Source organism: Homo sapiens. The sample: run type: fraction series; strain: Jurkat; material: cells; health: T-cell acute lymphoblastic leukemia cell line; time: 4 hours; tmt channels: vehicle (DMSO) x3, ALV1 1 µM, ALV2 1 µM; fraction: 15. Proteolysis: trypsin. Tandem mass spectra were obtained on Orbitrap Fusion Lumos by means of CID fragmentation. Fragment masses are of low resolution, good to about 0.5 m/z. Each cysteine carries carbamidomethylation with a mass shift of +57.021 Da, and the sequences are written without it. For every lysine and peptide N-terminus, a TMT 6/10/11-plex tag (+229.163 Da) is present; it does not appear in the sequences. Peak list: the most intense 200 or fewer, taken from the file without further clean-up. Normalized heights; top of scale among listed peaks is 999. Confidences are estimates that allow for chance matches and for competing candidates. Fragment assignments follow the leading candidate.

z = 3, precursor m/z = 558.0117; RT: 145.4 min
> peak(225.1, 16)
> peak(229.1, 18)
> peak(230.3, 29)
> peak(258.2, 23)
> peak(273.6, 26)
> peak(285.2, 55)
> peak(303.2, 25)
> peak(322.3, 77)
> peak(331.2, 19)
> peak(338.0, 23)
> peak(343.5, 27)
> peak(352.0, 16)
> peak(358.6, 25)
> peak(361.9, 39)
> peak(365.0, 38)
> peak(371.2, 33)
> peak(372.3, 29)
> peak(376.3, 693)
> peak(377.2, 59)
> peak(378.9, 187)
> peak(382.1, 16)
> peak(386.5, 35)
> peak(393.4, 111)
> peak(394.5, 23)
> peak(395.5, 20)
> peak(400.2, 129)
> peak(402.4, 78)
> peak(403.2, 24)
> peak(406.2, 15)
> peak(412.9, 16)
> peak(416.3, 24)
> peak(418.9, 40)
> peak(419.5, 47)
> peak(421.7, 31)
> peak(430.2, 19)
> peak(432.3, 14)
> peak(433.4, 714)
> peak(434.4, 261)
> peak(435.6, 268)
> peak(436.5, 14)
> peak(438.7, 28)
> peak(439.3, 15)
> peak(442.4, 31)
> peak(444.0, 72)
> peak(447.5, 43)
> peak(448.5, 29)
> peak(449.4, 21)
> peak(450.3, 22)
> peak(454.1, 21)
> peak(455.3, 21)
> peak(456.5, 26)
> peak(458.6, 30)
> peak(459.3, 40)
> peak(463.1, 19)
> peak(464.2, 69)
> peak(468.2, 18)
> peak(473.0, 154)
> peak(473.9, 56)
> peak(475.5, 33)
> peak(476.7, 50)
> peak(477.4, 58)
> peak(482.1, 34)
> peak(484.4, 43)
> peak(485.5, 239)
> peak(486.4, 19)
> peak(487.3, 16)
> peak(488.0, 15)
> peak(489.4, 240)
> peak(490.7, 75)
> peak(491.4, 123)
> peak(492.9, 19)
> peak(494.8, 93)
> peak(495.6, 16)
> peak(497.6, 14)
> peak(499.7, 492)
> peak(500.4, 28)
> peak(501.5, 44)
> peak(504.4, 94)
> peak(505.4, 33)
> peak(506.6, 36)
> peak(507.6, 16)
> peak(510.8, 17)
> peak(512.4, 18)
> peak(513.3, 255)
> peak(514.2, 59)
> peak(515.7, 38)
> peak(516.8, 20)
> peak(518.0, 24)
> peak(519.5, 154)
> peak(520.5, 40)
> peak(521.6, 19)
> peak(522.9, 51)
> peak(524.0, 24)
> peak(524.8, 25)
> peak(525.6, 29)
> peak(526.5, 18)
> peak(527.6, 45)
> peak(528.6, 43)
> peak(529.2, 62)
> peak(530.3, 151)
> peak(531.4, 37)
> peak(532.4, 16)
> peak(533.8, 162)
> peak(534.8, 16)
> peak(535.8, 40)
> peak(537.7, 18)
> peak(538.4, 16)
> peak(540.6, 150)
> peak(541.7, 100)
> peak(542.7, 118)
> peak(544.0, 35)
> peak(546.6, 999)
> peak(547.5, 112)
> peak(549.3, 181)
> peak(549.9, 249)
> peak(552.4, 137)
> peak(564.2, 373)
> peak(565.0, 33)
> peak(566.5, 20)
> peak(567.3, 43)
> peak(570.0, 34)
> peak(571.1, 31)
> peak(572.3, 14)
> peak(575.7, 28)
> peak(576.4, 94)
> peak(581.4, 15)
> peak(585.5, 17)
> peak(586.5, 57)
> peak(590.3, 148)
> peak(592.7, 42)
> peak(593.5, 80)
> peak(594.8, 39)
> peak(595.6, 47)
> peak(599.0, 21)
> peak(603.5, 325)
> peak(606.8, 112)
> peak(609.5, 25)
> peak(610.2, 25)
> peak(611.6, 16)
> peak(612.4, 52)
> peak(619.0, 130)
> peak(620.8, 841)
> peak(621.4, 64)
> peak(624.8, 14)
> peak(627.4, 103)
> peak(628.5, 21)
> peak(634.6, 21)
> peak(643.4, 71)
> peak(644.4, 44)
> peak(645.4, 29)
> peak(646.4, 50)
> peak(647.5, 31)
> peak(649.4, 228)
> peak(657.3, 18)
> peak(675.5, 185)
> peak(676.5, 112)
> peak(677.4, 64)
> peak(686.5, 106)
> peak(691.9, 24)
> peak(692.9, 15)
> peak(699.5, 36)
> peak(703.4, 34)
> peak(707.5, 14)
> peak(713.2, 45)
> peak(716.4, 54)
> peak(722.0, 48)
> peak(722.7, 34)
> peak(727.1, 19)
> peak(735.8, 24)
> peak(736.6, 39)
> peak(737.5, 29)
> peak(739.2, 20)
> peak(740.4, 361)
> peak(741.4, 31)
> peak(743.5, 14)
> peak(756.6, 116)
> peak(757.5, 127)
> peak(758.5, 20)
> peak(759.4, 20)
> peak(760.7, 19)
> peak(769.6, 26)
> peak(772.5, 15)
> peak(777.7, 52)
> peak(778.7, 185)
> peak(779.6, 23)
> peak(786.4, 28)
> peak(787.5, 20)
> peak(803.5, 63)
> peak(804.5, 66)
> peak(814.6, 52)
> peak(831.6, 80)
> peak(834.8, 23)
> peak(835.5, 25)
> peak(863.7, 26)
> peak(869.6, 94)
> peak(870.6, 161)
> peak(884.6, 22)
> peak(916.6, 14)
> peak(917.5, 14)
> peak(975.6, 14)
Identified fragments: y1 = 376.3, y1 isotope = 377.2, b4++ = 378.9, b1 or y5-H2O++ = 393.4, y2 = 433.4, y2 isotope = 434.4, b5++ = 435.6, b6++ = 499.7, b2 = 530.3, b2 isotope = 531.4, y3 = 546.6, y3 isotope = 547.5, b7++ = 564.2, b8++ = 620.8, b3 = 643.4, y4 = 675.5, b4 = 756.6, y5 = 803.5, b5 = 869.6
Potential peptides: {"YHLLLQELGK": "99%"}
Modifications: only the fixed ones; Chemical formula: C73[13C]8H132N16[15N]2O19; Error: +0.4 ppm; Backbone bonds with an ion: 8 of 9; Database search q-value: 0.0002; Protein: Pleckstrin homology domain-containing family G member 2 (PLEKHG2, Q9H7P9); Order not fixed by the main ion series: Y1-H2